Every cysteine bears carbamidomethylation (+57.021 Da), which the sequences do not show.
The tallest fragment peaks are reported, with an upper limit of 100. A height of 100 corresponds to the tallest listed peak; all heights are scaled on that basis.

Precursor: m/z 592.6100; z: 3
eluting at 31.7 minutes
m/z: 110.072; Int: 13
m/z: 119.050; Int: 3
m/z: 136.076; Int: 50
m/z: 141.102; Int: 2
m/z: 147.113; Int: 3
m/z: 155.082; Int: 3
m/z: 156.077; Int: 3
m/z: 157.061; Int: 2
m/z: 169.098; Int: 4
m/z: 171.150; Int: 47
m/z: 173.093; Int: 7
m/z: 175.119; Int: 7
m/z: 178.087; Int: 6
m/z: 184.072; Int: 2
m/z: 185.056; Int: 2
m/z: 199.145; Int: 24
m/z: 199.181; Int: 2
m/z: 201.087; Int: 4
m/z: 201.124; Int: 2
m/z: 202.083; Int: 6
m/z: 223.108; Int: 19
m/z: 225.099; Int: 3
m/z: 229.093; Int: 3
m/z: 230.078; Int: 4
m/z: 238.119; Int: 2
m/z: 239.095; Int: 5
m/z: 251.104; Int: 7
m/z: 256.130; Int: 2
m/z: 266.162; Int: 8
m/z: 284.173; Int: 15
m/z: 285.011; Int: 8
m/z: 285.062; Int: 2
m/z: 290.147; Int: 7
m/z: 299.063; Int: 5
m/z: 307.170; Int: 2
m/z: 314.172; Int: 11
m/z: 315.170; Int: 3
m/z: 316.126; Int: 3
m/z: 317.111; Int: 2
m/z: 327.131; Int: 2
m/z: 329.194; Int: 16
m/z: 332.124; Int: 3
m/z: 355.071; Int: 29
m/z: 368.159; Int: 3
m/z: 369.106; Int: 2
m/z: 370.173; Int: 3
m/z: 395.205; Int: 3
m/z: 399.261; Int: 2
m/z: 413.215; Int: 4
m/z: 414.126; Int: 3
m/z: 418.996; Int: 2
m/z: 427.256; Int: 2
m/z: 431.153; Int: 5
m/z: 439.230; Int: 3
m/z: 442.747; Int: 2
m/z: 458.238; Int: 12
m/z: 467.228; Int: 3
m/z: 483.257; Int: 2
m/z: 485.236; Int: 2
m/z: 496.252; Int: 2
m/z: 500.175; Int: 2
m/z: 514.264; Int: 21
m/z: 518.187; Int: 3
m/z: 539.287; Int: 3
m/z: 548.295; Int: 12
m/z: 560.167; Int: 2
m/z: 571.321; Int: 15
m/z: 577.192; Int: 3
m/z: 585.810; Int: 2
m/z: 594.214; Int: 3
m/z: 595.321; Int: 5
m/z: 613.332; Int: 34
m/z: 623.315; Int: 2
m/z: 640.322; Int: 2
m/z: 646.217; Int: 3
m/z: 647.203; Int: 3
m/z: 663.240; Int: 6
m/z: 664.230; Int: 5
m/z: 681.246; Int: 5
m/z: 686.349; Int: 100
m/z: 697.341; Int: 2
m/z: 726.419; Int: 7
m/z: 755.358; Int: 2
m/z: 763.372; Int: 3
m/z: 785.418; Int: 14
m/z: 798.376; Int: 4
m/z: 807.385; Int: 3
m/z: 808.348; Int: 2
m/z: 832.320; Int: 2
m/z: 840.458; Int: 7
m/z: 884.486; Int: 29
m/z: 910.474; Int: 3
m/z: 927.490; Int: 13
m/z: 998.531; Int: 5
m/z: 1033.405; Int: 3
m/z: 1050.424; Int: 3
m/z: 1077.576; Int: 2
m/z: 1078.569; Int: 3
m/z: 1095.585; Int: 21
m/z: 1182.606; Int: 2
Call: YSDNNSPASNIVTEHK
Match confidence: very strong
Monoisotopic mass: 1774.8122 Da; Explained intensity: 43%; Bond coverage: 12 of 15; Source protein: Gametocyte-specific factor 1 (GTSF1, Q8WW33); Protein positions: 126-141; Protein's organism: Homo sapiens; Order not shown by the fragments: Y1-S2, D3-N5
Fragment assignments:
ion	m/z
imm. H	110.072
imm. Y	136.076
y1	147.113
a2	223.108
int SPA-H2O	238.119
b2	251.104
int SPA	256.130
y2-H2O	266.162
y2	284.173
y5(2+)	307.170
int SNI	315.170
int NNS	316.126
int SDN	317.111
int TEH	368.159
int NSPA	370.173
y3-H2O	395.205
y3	413.215
int SDNN	431.153
int VTEH	467.228
int PASNI	483.257
y4-H2O	496.252
y4	514.264
y10-H2O(2+)	539.287
y10(2+)	548.295
b5-NH3	577.192
b5	594.214
y5-H2O	595.321
y5	613.332
y12-NH3(2+)	640.322
b6-H2O	663.240
b6-NH3	664.230
b6	681.246
y13-NH3(2+)	697.341
y6	726.419
y14(2+)	763.372
y15-NH3(2+)	798.376
b8-NH3	832.320
y7	840.458
y8-NH3	910.474
y8	927.490
y9	998.531
b10	1050.424
y10-H2O	1077.576
y10-NH3	1078.569
y10	1095.585
y11	1182.606

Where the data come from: Sample species: Homo sapiens. Fragmentation | HCD.